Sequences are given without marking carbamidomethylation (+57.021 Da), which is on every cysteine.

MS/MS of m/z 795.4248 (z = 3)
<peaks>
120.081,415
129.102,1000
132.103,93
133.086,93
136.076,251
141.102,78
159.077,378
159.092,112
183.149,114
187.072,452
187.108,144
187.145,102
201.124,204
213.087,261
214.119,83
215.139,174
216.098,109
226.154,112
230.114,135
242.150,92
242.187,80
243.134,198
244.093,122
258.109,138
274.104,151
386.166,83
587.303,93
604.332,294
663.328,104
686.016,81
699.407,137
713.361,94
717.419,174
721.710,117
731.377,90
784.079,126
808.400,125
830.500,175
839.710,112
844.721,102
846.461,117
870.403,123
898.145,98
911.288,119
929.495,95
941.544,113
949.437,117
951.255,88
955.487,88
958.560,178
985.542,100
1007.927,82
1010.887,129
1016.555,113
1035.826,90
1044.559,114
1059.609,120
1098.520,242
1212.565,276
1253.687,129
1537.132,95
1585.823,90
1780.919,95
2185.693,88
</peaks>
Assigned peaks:
mz,ion
132.103,y1 +L
604.332,y5
717.419,y6 +L
830.500,y7 +L
958.560,y8 +Q
1059.609,y9 +T
187.072,b2 +DA
258.109,b3 +A
386.166,b4 +Q
870.403,b8
1098.520,b10 +LD
1212.565,b11 +N
663.328,b12 2+ +L
1780.919,b16
243.134,y2-H2O
587.303,y5-NH3
699.407,y6-H2O
159.077,a2
230.114,a3
Match: DAAQQERALDNLTQLLKTNEL
P(correct): 0.90
Modified residues: none
Molecular formula: C100H170N30O37
Error: +7.6 ppm
From protein: Dynactin subunit 1 (LOC113492373, A0A7E5VBP3)
Organism: Trichoplusia ni

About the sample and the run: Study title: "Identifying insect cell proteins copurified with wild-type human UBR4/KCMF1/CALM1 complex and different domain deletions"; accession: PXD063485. Source species: Trichoplusia ni. Experimental condition: strain: High Five cells; material: purified recombinant human UBR4/KCMF1/CALM1 complex with copurified insect proteins; extract: HisTrap affinity and size-exclusion purification. Peptides were produced with Asp-N as the protease. Instrument = Orbitrap Exploris 480; fragmentation = HCD.